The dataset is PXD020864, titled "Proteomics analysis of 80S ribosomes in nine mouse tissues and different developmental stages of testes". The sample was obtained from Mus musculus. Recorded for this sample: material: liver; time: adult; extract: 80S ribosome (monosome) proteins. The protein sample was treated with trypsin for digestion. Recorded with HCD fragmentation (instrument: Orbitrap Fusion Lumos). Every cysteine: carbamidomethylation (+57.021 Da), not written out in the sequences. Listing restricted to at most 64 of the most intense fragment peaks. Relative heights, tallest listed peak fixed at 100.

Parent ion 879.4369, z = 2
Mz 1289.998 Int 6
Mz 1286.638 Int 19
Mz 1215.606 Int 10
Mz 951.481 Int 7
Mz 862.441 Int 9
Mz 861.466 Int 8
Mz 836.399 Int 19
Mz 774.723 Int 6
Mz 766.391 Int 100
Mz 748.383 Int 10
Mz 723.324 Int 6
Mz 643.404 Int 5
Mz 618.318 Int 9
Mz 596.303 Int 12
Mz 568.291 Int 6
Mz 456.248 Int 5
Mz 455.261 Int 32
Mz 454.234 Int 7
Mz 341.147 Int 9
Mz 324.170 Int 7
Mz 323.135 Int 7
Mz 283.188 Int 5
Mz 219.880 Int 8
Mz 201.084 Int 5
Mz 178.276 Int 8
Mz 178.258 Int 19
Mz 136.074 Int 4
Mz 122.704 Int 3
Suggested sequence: EAASIATYNQLSYAQK
Estimated confidence: fairly high
Mods: none; Theoretical neutral mass: 1756.8632 Da; Intensity explained: 21%; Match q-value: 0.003; Organism: Mus musculus; Precursor neutral mass: 1756.859 Da; Order not shown by the fragments: E1-A2, A3-I5, T7-Y8, N9-L11, S12-K16
Assigned peaks:
1286.638: y11
596.303: y5
1215.606: y10
341.147: b4-H2O
951.481: y8
454.234: b5-H2O
201.084: b2
136.074: immonium Y